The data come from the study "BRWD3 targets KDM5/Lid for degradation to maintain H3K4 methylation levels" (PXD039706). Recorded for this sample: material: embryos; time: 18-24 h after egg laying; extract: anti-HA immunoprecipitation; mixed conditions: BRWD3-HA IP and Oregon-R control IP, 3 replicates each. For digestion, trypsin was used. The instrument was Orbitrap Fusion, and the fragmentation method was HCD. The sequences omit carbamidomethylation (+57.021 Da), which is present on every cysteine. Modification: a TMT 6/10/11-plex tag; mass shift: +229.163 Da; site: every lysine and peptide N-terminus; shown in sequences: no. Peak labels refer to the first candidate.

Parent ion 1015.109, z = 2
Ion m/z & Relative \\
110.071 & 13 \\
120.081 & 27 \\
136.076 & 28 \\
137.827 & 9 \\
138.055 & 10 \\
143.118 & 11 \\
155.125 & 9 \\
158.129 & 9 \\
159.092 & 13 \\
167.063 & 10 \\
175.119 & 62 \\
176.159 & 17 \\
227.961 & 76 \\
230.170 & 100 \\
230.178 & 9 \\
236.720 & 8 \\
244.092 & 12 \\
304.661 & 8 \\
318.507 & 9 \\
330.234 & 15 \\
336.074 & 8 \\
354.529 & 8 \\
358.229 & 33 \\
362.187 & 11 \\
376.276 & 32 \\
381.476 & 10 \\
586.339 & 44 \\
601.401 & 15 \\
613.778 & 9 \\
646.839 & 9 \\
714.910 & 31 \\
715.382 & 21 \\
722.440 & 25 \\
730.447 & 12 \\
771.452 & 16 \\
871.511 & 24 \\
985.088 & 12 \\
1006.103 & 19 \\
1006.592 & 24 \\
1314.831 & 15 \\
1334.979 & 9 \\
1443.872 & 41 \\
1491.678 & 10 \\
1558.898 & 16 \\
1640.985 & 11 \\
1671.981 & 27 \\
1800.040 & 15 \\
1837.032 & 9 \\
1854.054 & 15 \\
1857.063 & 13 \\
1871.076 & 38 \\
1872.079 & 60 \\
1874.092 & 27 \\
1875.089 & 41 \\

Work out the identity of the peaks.
175.119 -> y1; 230.170 -> whole tag; 330.234 -> a1; 358.229 -> b1; 586.339 -> b3; 601.401 -> y5; 714.910 -> b8++; 715.382 -> b4; 722.440 -> y10++; 730.447 -> y6; 771.452 -> b9++; 871.511 -> b11++; 1006.103 -> precursor-H2O++; 1006.592 -> precursor-NH3++; 1314.831 -> y9; 1443.872 -> y10; 1558.898 -> y11; 1671.981 -> y12

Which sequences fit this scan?
QLDELKNELLSLR (very high)